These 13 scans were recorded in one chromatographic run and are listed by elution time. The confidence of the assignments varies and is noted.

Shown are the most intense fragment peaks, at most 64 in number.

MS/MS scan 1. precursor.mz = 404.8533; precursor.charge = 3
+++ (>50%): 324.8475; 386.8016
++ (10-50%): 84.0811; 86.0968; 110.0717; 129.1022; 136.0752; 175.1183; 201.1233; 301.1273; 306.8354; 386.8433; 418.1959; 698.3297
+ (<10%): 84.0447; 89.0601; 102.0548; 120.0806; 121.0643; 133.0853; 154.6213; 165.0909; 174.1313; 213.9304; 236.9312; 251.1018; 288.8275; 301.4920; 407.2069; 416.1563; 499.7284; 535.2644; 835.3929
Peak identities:
- y(1) +R, 175.1183
- y(3) +TM, 407.2069
- y(4) +Q, 535.2644
- y(5) +Y, 698.3297
- y(6) +H, 835.3929
- y(6)(2+), 418.1959
- y(7)(2+) +Y, 499.7284
- internal DYH, 416.1563
- Imm-Q-17, 84.0447
- Imm-H, 110.0717
- Imm-Y, 136.0752
Best hit: VDYHYQTMR
Reliability: 99%
Not ruled out: none found
Error: -1.0 ppm; Cleavages seen: 6 of 8; From protein: Poly(A) ribonuclease POP2 (POP2, P39008); Observed mass: 1211.538 Da

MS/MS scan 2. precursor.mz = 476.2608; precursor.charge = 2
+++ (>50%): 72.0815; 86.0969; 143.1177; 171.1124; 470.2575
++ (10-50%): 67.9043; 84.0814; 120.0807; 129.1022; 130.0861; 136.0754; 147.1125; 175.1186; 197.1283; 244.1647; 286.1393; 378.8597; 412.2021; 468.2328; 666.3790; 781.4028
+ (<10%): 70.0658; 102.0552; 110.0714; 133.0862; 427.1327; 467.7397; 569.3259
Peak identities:
- y(1) +K, 147.1125
- y(2) +P, 244.1647
- y(4) +PE, 470.2575
- y(5) +V, 569.3259
- y(6) +P, 666.3790
- y(7) +D, 781.4028
- b(2) +AV, 171.1124
- b(3) +D, 286.1393
- y(1)-18, 129.1022
- y(1)-17, 130.0861
- a(2), 143.1177
- precursor-17(2+), 467.7397
- internal PV, 197.1283
- Imm-P, 70.0658
- Imm-V, 72.0815
- Imm-K-17, 84.0814
- Imm-E, 102.0552
Best hit: AVDPVPEPK
Reliability: 99%
Not ruled out: none found
Error: -0.3 ppm; Cleavages seen: 6 of 8; From protein: Meiotic sister-chromatid recombination protein 3 (MSC3, Q05812); Observed mass: 950.507 Da

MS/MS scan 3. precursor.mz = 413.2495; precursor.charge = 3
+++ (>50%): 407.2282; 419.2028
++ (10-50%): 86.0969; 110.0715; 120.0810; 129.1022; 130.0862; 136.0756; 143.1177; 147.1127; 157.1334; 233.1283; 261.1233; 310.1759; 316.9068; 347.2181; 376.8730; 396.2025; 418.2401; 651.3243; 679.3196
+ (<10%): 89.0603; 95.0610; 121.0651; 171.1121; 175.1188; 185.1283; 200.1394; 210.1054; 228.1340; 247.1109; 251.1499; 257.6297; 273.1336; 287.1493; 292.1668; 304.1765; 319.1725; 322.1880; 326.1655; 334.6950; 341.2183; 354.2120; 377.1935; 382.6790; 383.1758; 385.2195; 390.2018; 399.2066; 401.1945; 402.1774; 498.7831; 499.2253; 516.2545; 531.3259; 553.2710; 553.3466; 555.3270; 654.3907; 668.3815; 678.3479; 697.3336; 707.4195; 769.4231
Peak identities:
- y(1) +R, 175.1188
- y(3) +GS, 319.1725
- y(4) +V, 418.2401
- y(5) +L, 531.3259
- y(6) +H, 668.3815
- y(6)(2+), 334.6950
- y(7)(2+) +T, 385.2195
- y(9)(2+) +NL, 498.7831
- y(10)(2+) +L, 555.3270
- b(6), 707.4195
- b(6)(2+), 354.2120
- Imm-L/I, 86.0969
- Imm-H, 110.0715
Best hit: KLNLTHLVGSR
Reliability: 90%
Not ruled out: none found
Error: -2.9 ppm; Cleavages seen: 8 of 10; From protein: Ribosome biogenesis protein ENP2 (ENP2, P48234); Observed mass: 1236.727 Da

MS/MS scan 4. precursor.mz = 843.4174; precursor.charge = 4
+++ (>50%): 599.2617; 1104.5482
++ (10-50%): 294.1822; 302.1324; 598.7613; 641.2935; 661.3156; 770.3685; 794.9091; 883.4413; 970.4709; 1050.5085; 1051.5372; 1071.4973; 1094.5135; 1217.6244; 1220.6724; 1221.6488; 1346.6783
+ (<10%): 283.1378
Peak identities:
- y(9), 1104.5482
- y(10) +I, 1217.6244
- y(11) +E, 1346.6783
- y(18)(2+), 1050.5085
- b(3) +SDV, 302.1324
- b(11), 1071.4973
- internal PAN, 283.1378
- internal VPP, 294.1822
- internal PANETQ, 641.2935
Best hit: SDVPPVSSSTNISPANETQLEIPDTQELHHK
Reliability: 60%
Not ruled out: something else (prob. 40%)
Observed mass: 3369.640 Da

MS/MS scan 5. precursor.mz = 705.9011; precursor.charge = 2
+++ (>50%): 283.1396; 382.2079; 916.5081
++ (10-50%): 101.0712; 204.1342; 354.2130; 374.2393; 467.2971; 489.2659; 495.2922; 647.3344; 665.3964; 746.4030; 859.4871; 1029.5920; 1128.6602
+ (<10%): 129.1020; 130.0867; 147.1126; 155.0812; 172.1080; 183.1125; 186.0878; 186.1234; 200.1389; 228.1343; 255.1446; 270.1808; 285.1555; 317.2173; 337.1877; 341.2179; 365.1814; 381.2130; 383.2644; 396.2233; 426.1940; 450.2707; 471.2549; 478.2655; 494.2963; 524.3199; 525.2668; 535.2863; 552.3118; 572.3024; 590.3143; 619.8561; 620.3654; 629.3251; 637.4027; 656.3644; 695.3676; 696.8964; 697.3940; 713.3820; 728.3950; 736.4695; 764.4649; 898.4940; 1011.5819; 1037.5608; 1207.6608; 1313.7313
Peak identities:
- y(1) +K, 147.1126
- y(5), 489.2659
- y(7) +KE, 746.4030
- b(2) +GK, 186.1234
- b(4) +AP, 354.2130
- b(7) +PLT, 665.3964
- y(1)-18, 129.1020
- y(1)-17, 130.0867
- y(5)-18, 471.2549
- y(7)-18, 728.3950
- y(12)-18, 1207.6608
- b(4)-17, 337.1877
- a(7), 637.4027
- precursor-18(2+), 696.8964
Best hit: GKAPPLTKEGPTSK
Reliability: 50%
Not ruled out: GKAPPTLKEGPTSK (prob. 40%)
The order of two neighbouring residues is in doubt.
Observed mass: 1409.788 Da

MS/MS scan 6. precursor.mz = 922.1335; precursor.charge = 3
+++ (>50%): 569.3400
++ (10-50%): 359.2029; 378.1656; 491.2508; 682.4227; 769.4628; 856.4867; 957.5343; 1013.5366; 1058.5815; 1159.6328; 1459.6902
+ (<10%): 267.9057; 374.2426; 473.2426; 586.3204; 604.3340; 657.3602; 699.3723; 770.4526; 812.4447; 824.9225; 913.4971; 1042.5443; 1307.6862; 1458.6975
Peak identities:
- y(3) +PSR, 359.2029
- y(5) +PI, 569.3400
- y(6) +I, 682.4227
- y(8) +SS, 856.4867
- y(9) +T, 957.5343
- y(10) +T, 1058.5815
- y(11) +T, 1159.6328
- b(6), 699.3723
- b(7) +L, 812.4447
- b(8) +T, 913.4971
- b(9) +E, 1042.5443
- b(13), 1458.6975
- internal EFT, 378.1656
- b(13) M+1, 1459.6902
Best hit: KVEENVLTEDTAEFTTTSSIPIPSR
Reliability: 99%
Not ruled out: none found
Error: -1.0 ppm; Cleavages seen: 12 of 24; From protein: Transcriptional regulatory protein DOT6 (DOT6, P40059); Observed mass: 2763.379 Da

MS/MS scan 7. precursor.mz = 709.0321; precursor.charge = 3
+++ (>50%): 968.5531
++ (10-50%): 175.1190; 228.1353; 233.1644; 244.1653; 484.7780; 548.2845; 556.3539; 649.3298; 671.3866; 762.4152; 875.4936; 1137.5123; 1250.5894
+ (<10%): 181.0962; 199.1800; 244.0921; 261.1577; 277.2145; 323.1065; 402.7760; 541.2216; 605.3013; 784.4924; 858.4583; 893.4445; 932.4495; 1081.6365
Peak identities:
- y(1) +R, 175.1190
- y(4) +PFE, 548.2845
- y(5) +T, 649.3298
- y(6) +L, 762.4152
- y(7) +L, 875.4936
- b(8), 893.4445
- b(10) +ED, 1137.5123
- b(11) +L, 1250.5894
- y(7)-17, 858.4583
- internal NE, 244.0921
Best hit: LAHLQESNEDLLLTPFER
Reliability: 90%
Not ruled out: none found
Error: -5.0 ppm; Cleavages seen: 7 of 17; From protein: Large subunit GTPase 1 (LSG1, P53145); Observed mass: 2124.074 Da

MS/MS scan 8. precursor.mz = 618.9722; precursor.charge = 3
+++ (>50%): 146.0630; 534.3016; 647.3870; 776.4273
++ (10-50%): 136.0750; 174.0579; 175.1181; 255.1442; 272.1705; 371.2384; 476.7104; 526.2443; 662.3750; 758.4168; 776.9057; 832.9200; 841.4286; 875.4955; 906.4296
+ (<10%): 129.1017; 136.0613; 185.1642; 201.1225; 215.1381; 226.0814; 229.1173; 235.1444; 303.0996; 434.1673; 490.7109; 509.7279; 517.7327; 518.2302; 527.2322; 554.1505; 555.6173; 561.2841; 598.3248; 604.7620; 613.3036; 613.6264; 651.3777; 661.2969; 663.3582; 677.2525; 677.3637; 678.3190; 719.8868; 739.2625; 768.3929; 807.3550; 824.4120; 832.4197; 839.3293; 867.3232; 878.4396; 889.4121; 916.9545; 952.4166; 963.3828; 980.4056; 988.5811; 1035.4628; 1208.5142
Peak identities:
- y(1) +R, 175.1181
- y(10), 1208.5142
- y(10)(2+), 604.7620
- y(11)(2+) +I, 661.2969
- b(4), 534.3016
- b(5) +I, 647.3870
- a(2), 215.1381
- precursor-17(3+), 613.3036
- Imm-Y, 136.0750
Best hit: EIYKIVDDEVVMDMR
Reliability: 60%
Not ruled out: something else (prob. 40%)
Observed mass: 1853.895 Da

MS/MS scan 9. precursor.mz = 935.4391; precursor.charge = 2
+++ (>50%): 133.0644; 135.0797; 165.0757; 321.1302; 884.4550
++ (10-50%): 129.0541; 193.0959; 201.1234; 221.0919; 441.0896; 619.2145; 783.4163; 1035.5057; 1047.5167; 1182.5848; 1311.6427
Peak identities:
- y(11), 1035.5057
- y(12) +F, 1182.5848
- y(13) +E, 1311.6427
- b(2) +SL, 201.1234
Best hit: SLGDWEFVETVGAGSMGK
Reliability: 60%
Not ruled out: something else (prob. 40%)
Observed mass: 1868.864 Da

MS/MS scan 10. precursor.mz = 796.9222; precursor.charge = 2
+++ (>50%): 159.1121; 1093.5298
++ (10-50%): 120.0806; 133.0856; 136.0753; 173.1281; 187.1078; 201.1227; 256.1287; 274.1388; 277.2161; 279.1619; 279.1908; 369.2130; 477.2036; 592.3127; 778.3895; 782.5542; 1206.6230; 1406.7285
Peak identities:
- y(5), 592.3127
- y(6) +W, 778.3895
- y(9) +SDI, 1093.5298
- y(10) +L, 1206.6230
- y(12) +SL, 1406.7285
- b(2) +SV, 187.1078
- b(3) +S, 274.1388
- b(3)-18, 256.1287
- b(4)-18, 369.2130
- a(2), 159.1121
- internal SL-28, 173.1281
- internal SL, 201.1227
Best hit: SVSLLSDIWMNISK
Reliability: 90%
Not ruled out: none found
Error: +1.2 ppm; Cleavages seen: 6 of 13; From protein: U3 small nucleolar RNA-associated protein 20 (UTP20, P35194); Observed mass: 1591.830 Da

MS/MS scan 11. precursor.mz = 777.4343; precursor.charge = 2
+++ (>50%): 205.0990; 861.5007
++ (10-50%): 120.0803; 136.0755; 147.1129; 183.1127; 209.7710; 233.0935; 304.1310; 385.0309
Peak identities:
- y(1) +K, 147.1129
- y(7), 861.5007
- b(2) +TM, 233.0935
- b(3) +A, 304.1310
- a(2), 205.0990
- Imm-Y, 136.0755
Best hit: TMAYLIPLIDYLK
Reliability: 90%
Not ruled out: none found
Error: -2.2 ppm; Cleavages seen: 4 of 12; From protein: ATP-dependent RNA helicase MRH4, mitochondrial (MRH4, P53166); Observed mass: 1552.854 Da

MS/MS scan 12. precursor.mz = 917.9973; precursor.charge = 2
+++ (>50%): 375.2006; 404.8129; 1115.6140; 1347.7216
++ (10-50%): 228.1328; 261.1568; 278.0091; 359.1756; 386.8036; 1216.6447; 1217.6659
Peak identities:
- y(9), 1115.6140
- y(10) +T, 1216.6447
- y(11) +M, 1347.7216
- b(2) +FL, 261.1568
- b(3) +N, 375.2006
- internal LN, 228.1328
- internal NIM, 359.1756
Best hit: FLNIMTPLNEFNLLR
Reliability: 90%
Not ruled out: none found
Error: -0.6 ppm; Cleavages seen: 5 of 14; From protein: Lysine biosynthesis regulatory protein LYS14 (LYS14, P40971); Observed mass: 1833.980 Da

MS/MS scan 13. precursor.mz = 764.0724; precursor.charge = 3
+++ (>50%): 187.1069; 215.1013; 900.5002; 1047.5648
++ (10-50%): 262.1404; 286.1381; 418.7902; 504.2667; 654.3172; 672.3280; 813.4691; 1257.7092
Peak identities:
- y(2) +DK, 262.1404
- y(4) +IE, 504.2667
- y(7) +PVI, 813.4691
- y(8) +S, 900.5002
- y(9) +F, 1047.5648
- y(11) +PL, 1257.7092
- b(2) +DV, 215.1013
- b(3) +A, 286.1381
- b(6) +SWI, 672.3280
- b(6)-18, 654.3172
- a(2), 187.1069
Best hit: DVASWIVDFPLFSPVIIEDK
Reliability: 90%
Not ruled out: none found
Error: +0.9 ppm; Cleavages seen: 9 of 19; From protein: Aspartate--tRNA ligase, mitochondrial (MSD1, P15179); Observed mass: 2289.195 Da

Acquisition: The sample is from Saccharomyces cerevisiae. Recorded for this sample: strain: BY4741; material: cells; genotype: ARD1-protein A tagged; treatment: bait Ard1p (NatA); extract: IgG affinity purification of translating ribosomes (sel-TRAP). Digestion enzyme: trypsin. Precursors were fragmented using HCD; instrument: Q Exactive.